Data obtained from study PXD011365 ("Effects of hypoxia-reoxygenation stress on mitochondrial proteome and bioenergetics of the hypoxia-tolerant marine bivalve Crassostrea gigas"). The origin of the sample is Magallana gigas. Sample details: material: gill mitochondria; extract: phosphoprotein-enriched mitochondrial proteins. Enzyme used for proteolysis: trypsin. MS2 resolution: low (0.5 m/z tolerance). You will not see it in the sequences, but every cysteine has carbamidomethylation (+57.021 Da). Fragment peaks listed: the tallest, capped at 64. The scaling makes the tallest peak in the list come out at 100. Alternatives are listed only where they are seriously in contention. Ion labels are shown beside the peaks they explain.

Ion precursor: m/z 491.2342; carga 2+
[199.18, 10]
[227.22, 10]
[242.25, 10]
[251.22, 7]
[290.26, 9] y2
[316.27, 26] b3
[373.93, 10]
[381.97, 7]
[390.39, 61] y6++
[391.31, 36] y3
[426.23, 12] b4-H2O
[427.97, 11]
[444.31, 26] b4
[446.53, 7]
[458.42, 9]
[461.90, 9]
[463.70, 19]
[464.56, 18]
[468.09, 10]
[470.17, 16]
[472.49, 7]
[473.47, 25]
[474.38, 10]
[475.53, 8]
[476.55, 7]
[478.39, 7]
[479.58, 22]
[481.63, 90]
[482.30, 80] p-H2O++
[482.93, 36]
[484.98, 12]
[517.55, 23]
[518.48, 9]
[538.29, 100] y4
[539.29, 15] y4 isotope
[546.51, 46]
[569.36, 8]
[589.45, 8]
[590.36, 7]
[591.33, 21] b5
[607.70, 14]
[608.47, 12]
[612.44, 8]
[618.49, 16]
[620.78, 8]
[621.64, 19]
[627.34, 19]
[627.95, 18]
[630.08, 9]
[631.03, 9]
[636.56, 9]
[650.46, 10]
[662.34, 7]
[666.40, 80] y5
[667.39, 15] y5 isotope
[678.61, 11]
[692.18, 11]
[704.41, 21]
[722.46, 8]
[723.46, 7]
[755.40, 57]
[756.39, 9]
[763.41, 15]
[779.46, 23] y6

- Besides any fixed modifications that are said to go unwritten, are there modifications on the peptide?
  No modifications to list.

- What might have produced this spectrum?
  SDIQFTDR (very strong)

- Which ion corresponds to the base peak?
  That's y4 at m/z 538.29, in other words the last 4 residues (FTDR), charge 1+.

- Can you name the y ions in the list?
  y2, y3, y4, y5 and y6.